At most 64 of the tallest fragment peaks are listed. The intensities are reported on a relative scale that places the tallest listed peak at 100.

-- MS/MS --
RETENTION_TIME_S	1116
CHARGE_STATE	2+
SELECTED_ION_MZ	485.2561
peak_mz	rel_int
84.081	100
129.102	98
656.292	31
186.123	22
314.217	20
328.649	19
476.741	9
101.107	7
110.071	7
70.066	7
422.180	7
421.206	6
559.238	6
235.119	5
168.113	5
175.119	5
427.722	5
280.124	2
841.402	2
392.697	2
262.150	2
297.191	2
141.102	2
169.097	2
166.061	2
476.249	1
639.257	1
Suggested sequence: KGKPHC(+57.02)SR
Confidence: secure
Modifications: carbamidomethylation on C6
Chemical formula: C39H68N16O11S
Precursor error: +0.2 ppm
Share of listed intensity explained: 71%
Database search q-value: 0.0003
From protein: Large ribosomal subunit protein eL6 (RPL6, Q02878)
Protein positions: 39-46
Taxon: Homo sapiens
Neutral mass: 968.498 Da
Residues the ladder does not order: none
Fragment ions:
- P immonium, 70.066
- K-NH3 immonium, 84.081
- a(1), 101.107
- H immonium, 110.071
- b(2)-H2O, 168.113
- b(2)-NH3, 169.097
- y(1), 175.119
- b(2), 186.123
- internal PH, 235.119
- y(2), 262.150
- y(4)++, 280.124
- b(3)-NH3, 297.191
- b(3), 314.217
- y(5)++, 328.649
- y(6)++, 392.697
- y(7)++, 421.206
- y(3), 422.180
- p-H2O++, 476.249
- p-NH3++, 476.741
- y(4), 559.238
- y(5), 656.292
- y(7), 841.402

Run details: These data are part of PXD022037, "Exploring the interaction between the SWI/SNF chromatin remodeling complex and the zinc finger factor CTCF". The analysed material came from Homo sapiens. Conditions of this sample: strain: WiT49; material: cell lysate immunoprecipitate; genotype: CTCF overexpression; treatment: anti-CTCF immunoprecipitation; lysate pretreatment: Benzonase. Protease for the digest: trypsin. Data were collected with HCD fragmentation on Q Exactive HF.